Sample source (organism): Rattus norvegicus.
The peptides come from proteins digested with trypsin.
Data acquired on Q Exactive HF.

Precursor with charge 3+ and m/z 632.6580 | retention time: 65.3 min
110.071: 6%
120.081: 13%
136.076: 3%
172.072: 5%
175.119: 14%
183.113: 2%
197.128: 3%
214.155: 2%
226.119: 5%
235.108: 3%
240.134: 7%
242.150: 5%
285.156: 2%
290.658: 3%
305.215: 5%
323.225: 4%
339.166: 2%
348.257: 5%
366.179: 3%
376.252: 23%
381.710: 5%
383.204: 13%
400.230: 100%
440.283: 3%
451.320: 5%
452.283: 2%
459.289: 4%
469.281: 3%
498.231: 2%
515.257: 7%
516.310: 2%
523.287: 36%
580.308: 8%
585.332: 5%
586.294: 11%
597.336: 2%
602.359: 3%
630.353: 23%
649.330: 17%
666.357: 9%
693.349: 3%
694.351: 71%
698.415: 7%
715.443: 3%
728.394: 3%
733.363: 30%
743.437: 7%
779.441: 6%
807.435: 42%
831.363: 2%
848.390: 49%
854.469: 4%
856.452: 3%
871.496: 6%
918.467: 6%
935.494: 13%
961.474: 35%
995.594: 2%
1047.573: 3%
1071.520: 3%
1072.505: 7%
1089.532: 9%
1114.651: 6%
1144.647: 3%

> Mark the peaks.
175.119 y1 +R
400.230 y3 +PQ
515.257 y4 +D
586.294 y5 +A
733.363 y6 +F
848.390 y7 +D
961.474 y8 +I
1089.532 y9 +Q
376.252 b1 +[+304.2071]-A
523.287 b2 +M[+15.9949]
580.308 b3 +G
694.351 b4 +N
807.435 b5 +L
935.494 b6 +Q
383.204 y3-17
498.231 y4-17
831.363 y7-17
1071.520 y9-18
1072.505 y9-17
459.289 b2-64
516.310 b3-64
630.353 b4-64
743.437 b5-64
871.496 b6-64
918.467 b6-17
348.257 a1
666.357 a4
779.441 a5
172.072 int GN
214.155 int LQ-28
226.119 int PQ
242.150 int LQ
285.156 int GNL
120.081 immonium F
305.215 whole tag

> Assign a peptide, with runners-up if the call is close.
[+304.2071]-AM[+15.9949]GNLQIDFADPQR - confident